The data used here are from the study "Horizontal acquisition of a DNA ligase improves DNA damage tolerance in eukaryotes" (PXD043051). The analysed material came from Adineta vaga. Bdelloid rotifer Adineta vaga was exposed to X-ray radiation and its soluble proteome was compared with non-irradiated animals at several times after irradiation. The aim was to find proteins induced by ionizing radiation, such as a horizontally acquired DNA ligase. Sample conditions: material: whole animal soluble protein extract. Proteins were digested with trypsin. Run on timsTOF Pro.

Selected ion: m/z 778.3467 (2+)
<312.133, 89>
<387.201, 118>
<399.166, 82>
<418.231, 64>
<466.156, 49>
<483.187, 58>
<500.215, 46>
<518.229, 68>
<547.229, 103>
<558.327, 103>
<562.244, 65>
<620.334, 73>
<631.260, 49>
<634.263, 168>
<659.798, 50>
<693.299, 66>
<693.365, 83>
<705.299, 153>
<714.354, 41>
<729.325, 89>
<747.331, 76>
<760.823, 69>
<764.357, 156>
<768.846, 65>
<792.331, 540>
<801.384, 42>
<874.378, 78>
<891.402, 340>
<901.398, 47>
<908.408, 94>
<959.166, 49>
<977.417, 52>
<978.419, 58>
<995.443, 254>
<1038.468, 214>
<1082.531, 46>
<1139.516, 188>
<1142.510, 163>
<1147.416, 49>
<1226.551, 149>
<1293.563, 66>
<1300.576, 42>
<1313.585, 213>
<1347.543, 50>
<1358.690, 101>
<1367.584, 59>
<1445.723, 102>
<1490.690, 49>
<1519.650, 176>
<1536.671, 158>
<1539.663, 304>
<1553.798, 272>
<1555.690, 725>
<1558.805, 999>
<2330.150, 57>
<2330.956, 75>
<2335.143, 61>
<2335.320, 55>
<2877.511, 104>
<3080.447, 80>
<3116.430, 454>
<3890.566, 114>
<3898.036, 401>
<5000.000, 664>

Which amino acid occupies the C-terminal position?
Arginine, R.

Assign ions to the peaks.
y3: 387.201
y4: 547.229
y5: 634.263
y6: 705.299
y7: 792.331
y8: 891.402
y9: 1038.468
y10: 1139.516
y11: 1226.551
y12: 1313.585
b7: 764.357
y8-NH3: 874.378
b3-H2O: 312.133
b4-H2O: 399.166
b5-H2O: 500.215
b7-NH3: 747.331
prec: 1555.690

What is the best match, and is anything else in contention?
NQSSTFVSASC(+57.02)PDR
Assignment confidence: 99%

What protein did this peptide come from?
DEP domain-containing protein (EDS130_LOCUS12689, A0A814DG03, Adineta ricciae), residues 362 to 375; the same sequence is also encoded elsewhere (other genes: 2).